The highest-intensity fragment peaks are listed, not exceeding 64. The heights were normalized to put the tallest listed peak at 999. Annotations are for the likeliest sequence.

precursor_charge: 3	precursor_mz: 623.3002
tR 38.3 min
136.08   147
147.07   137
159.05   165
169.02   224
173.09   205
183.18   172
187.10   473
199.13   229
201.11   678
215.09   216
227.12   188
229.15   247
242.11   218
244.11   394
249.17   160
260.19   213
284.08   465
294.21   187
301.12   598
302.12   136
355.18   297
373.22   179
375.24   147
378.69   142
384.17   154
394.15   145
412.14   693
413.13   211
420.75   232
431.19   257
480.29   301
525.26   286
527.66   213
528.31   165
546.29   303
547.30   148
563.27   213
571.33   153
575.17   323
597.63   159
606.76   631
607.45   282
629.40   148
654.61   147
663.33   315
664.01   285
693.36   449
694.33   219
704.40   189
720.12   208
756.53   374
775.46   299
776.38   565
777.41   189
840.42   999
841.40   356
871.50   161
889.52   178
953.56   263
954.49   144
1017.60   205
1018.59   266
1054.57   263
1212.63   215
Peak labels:
840.42	y_6
412.14	b_4-18
606.76	y_10(2+)
187.10	b_2
284.08	b_3-18
693.36	y_5
841.40	y_6 isotope
663.33	y_11(2+)
546.29	y_4
480.29	y_12(3+)
525.26	b_5-18
953.56	y_7
1054.57	y_8
431.19	y_3
420.75	y_6(2+)
169.02	b_2-18
694.33	y_5 isotope
1212.63	y_10
527.66	y_8(2+)
563.27	y_9(2+)
413.13	b_4-18 isotope
720.12	y_12(2+)
294.21	y_2
159.05	a_2
547.30	y_4 isotope
954.49	y_7 isotope
147.07	y_1
Match: EGDQLLSATIFFDHM(+15.99)K
Match probability: 99%
Close rivals: nothing close
Modifications: oxidation on M15 | Chemical formula: C83H126N20O27S | Backbone bonds with an ion: 13 of 15 | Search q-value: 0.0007 | Protein match: AHNAK nucleoprotein 2 (Ahnak2, A0A7N9VR94) | Protein positions: 151-166 | Species: Mus musculus | Order not shown by the fragments: E1-G2, D3-Q4

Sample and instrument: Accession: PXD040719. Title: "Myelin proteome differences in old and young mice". Organism of origin: Mus musculus. The sample: strain: C57BL/6J; material: sciatic nerve myelin fraction (pooled nerves); extract: myelin isolated by sucrose gradient ultracentrifugation. For digestion, trypsin was used. Peptides were fragmented with HCD and the spectra were recorded on Orbitrap Fusion Lumos. Expect fragment mass errors of up to 0.5 m/z.